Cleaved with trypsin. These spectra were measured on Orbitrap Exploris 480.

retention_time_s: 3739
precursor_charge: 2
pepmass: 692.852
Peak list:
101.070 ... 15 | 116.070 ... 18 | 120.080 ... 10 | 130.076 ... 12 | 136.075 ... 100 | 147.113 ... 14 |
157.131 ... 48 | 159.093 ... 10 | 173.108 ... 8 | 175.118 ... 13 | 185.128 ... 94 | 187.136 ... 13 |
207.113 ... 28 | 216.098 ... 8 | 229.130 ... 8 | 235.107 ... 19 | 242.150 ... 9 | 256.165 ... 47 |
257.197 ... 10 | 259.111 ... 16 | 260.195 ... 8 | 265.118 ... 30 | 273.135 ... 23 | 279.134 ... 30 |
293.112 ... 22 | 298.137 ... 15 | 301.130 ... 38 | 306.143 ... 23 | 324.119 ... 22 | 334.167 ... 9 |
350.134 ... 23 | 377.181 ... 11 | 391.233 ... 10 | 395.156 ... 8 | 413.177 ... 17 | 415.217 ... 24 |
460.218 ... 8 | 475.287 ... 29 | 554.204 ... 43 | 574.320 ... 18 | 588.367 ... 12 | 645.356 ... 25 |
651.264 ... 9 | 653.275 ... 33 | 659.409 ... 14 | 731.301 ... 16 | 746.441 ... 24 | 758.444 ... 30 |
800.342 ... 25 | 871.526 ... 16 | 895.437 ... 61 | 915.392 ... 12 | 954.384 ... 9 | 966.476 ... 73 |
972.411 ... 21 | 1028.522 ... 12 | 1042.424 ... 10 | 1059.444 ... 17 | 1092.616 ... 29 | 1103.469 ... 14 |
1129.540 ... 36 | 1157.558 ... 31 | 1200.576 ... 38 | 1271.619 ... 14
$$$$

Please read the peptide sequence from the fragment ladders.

The precursor's neutral mass is 1383.689 Da, given m/z 692.852 and charge 2+.

Reading from the C-terminal end, the y series starts at water plus a proton (19.018):
y1 147.113: +128.095 = K
y2 260.195: +113.082 = L/I
y4 475.287: +215.092 = a mass that would fit N + T, or Q + S
y5 588.367: +113.080 = L/I
y6 659.409: +71.042 = A
y7 746.441: +87.032 = S
y8 895.437: +148.996 = C(+45.99)
y9 966.476: +71.039 = A
y10 1129.540: +163.064 = Y
y11 1200.576: +71.036 = A
y12 1271.619: +71.043 = A
Whole peptide (MH+) minus the last y ion: 113.08 = L/I

Take a proton (1.007) as the start and read the b series from the N-terminus:
b2 185.128: +184.121 = a mass that would fit A + L/I
b3 256.165: +71.037 = A

These steps get as far as LAAYAC[Methylthio]SAL{215.092}LK, leaving the gaps open. Any L could be I.

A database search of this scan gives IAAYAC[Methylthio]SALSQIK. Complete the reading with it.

215.092: SQ, 215.091 by calculation
Total: 1383.689 Da calculated, 1383.689 Da from the precursor.

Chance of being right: 99%
Matched peaks: 147.113: y(1); 260.195: y(2); 475.287: y(4); 588.367: y(5); 659.409: y(6); 746.441: y(7); 895.437: y(8); 966.476: y(9); 1129.540: y(10); 1200.576: y(11); 1271.619: y(12); 185.128: b(2); 256.165: b(3); 157.131: a(2); 207.113: int. AY-CO; 216.098: int. SQ; 235.107: int. AY; 242.150: int. QI; 306.143: int. AAY; 377.181: int. AAYA; 101.070: imm Q; 136.075: imm Y
Likely co-fragmented peptide: YEGYLLAGLQEK, charge 2, m/z 692.36; its peaks: 293.112: b(2); 350.134: b(3); 574.320: y(5); 645.356: y(6); 758.444: y(7); 871.526: y(8)